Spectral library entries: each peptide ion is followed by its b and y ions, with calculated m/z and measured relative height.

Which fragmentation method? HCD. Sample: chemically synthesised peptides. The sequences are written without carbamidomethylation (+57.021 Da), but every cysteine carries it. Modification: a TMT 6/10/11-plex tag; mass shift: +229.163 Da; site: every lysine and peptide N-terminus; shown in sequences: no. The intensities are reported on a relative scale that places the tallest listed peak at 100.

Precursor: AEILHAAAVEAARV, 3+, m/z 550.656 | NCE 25
274.187 1 y2
345.224 3 y3
397.242 100 b5^2
416.262 11 y4
430.250 3 b2
432.761 75 b6^2
468.279 65 b7^2
497.775 20 y10^2
503.798 62 b8^2
543.334 9 b3
545.304 32 y5
553.332 23 b9^2
610.859 2 y12^2
617.853 12 b10^2
644.373 29 y6
653.372 6 b11^2
656.418 44 b4
715.410 34 y7
786.447 44 y8
793.477 3 b5
857.484 41 y9
994.543 2 y10

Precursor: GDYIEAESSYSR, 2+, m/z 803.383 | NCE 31
175.119 34 y1
262.151 4 y2
287.192 6 b1
402.219 100 b2
512.246 4 y4
565.282 26 b3
599.278 55 y5
678.366 35 b4
799.358 57 y7
807.409 65 b5
878.446 22 b6
928.401 35 y8
1007.488 61 b7
1041.485 15 y9
1094.520 18 b8
1181.552 18 b9
1204.548 69 y10
1319.575 11 y11
1344.616 5 b10
1431.648 14 b11

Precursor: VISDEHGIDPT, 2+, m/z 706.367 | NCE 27
217.118 13 y2
329.239 1 b1
332.145 5 y3
455.745 9 b6^2
484.256 29 b7^2
540.798 12 b8^2
598.311 100 b9^2
639.310 1 y6
644.382 11 b4
646.838 7 b10^2
768.352 2 y7
773.424 10 b5
910.483 7 b6
967.505 4 b7
1080.589 6 b8
1195.616 13 b9

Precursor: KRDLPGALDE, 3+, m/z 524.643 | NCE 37
148.060 25 y1
263.087 29 y2
372.268 3 b2^2
376.171 1 y3
429.782 40 b3^2
486.324 10 b4^2
534.850 2 b5^2
563.361 54 b6^2
598.879 100 b7^2
601.283 2 y6
655.421 18 b8^2
712.935 29 b9^2
714.367 1 y7
858.556 1 b3
1125.714 1 b6
1196.752 2 b7

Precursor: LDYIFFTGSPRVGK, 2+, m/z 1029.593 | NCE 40
343.254 25 b1
376.276 15 y1
433.297 16 y2
458.281 100 b2
532.366 9 y3
621.345 48 b3
734.429 24 b4
785.519 10 y5
872.552 3 y6
881.497 18 b5
929.573 9 y7
1028.565 5 b6
1030.621 11 y8
1177.689 11 y9
1273.667 4 b9
1324.757 22 y10
1437.842 8 y11
1600.905 11 y12

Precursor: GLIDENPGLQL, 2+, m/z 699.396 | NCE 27
132.102 1 y1
260.160 37 y2
373.245 4 y3
400.276 3 b2
513.360 7 b3
527.319 56 y5
628.387 11 b4
641.362 2 y6
757.429 15 b5
871.472 100 b6
1025.547 27 b8
1138.631 35 b9

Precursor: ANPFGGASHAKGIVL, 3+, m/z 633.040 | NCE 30
231.170 11 y2
301.207 17 b1
415.250 61 b2
483.819 56 y7^2
527.335 28 y8^2
534.775 100 b9^2
570.293 72 b10^2
591.364 6 y10^2
619.875 11 y11^2
659.371 17 b4
716.393 11 b5
741.935 17 y13^2
748.922 6 b11^2
758.534 56 y5
773.414 33 b6
798.957 6 y14^2
829.571 67 y6
833.975 6 b13^2
844.451 39 b7
931.484 61 b8
966.630 17 y7
1053.662 11 y8
1238.742 6 y11

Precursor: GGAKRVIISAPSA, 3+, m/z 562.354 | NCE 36
177.087 14 y2
274.140 99 y3
287.192 1 b1
345.177 6 y4
386.758 1 b4^2
464.808 6 b5^2
514.342 5 b6^2
570.885 16 b7^2
627.427 17 b8^2
670.943 91 b9^2
706.461 100 b10^2
754.987 2 b11^2
798.503 5 b12^2

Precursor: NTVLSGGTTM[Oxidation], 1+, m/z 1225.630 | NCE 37
166.053 2 y1
267.101 5 y2
344.213 38 b1
368.149 2 y3
445.261 98 b2
544.329 100 b3
657.413 59 b4
744.445 27 b5
801.467 13 b6
858.488 18 b7
959.536 9 b8
1060.584 2 b9

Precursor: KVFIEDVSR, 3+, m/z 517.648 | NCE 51
175.119 100 y1
262.151 20 y2
294.218 43 b1^2
343.752 39 b2^2
361.219 77 y3
417.286 44 b3^2
473.828 7 b4^2
476.246 14 y4
538.349 4 b5^2
587.428 12 b1
595.863 7 b6^2
605.289 9 y5
686.497 6 b2
718.373 6 y6
964.510 4 y8